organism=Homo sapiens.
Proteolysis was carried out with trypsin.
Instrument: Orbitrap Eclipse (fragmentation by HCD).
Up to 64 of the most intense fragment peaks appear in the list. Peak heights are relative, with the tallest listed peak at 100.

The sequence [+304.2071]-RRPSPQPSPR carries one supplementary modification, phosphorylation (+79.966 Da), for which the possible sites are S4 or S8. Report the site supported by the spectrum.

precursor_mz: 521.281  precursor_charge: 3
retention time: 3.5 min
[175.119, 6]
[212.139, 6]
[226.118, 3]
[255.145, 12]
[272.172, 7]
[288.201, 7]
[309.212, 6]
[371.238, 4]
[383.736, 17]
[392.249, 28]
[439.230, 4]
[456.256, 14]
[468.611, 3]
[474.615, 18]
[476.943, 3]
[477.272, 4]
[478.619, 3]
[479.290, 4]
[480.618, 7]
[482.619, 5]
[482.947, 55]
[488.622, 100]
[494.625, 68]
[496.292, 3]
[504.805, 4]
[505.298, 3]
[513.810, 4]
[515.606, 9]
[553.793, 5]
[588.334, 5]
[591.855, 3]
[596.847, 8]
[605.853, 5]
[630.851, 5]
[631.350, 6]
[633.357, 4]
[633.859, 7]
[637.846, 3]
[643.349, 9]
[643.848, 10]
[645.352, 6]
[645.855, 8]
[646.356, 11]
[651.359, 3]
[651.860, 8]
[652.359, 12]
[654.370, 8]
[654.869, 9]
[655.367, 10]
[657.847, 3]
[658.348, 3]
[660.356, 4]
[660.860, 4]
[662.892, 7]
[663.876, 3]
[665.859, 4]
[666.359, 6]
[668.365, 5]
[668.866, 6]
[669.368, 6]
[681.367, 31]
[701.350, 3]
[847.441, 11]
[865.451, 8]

A modification at S4 accounts for y4 at 456.256, b6^2 at 553.793 and y6 at 681.367, whereas one at S8 does not. The modified residue is S4: [+304.2071]-RRPS[+79.9663]PQPSPR.

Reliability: 99%
Ion assignments: 175.119 y1 | 255.145 y2-NH3 | 272.172 y2 | 309.212 b2^2 | 392.249 b4-H3PO4^2 | 439.230 y4-NH3 | 456.256 y4 | 488.622 precursor-H3PO4^3 | 504.805 b6-H3PO4^2 | 515.606 precursor-NH3^3 | 553.793 b6^2 | 596.847 b8-H3PO4^2 | 681.367 y6 | 847.441 y8-H3PO4